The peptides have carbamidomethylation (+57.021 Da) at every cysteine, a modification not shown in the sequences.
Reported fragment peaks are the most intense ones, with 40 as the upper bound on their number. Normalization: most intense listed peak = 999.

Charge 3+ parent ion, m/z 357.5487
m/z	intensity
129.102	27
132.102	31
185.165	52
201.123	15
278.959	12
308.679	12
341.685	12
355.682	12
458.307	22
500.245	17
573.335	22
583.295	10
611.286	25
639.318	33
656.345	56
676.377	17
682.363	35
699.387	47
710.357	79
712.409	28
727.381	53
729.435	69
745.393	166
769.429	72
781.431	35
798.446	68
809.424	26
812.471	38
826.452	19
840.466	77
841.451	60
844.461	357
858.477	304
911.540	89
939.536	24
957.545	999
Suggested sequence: LVERDRAVL (confident)
Molecular formula: C46H83N15O14
Monoisotopic mass: 1069.6244 Da
Error: -0.1 ppm
Intensity explained: 63%
Bond coverage: 8 of 8
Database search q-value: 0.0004
Source protein: Retinal dehydrogenase 2 (ALDH1A2, O94788)
Precursor neutral mass: 1069.624 Da
Order not shown by the fragments: none
Assignments:
957.545 → y_8
858.477 → y_7
911.540 → a_8
840.466 → b_7
769.429 → b_6
729.435 → y_6
841.451 → y_7-NH3
185.165 → a_2
812.471 → a_7
132.102 → y_1
712.409 → y_6-NH3
939.536 → b_8
458.307 → y_4
573.335 → y_5
500.245 → VERD internal

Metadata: Sample origin: Homo sapiens. Enzyme field: none; sample not digested. Mass spectrometer: Orbitrap Fusion Lumos.